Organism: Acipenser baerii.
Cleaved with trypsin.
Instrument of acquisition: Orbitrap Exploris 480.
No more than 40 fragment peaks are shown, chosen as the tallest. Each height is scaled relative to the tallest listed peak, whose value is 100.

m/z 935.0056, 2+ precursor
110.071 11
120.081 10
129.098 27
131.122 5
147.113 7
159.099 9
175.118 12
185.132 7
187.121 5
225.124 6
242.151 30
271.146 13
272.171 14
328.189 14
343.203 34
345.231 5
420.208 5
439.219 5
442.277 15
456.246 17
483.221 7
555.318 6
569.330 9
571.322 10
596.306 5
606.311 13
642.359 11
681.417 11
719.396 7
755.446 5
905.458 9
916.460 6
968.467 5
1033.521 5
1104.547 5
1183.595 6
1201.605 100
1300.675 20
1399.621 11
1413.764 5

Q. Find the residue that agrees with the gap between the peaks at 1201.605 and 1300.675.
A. The spacing comes out at 99.070. That corresponds to valine (V), residue mass 99.068.

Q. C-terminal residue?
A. Lysine (K)

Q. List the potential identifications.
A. LQVDIVPAQGEISVGESK
Certainty: 0.99

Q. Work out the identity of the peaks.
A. [(147.113, "y1"), (420.208, "y4"), (606.311, "y6"), (719.396, "y7"), (905.458, "y9"), (1033.521, "y10"), (1104.547, "y11"), (1201.605, "y12"), (1300.675, "y13"), (1413.764, "y14"), (242.151, "b2"), (456.246, "b4"), (569.330, "b5"), (1183.595, "y12-H2O"), (225.124, "b2-NH3"), (439.219, "b4-NH3"), (328.189, "internal VDI"), (483.221, "internal PAQGE"), (596.306, "internal PAQGEI")]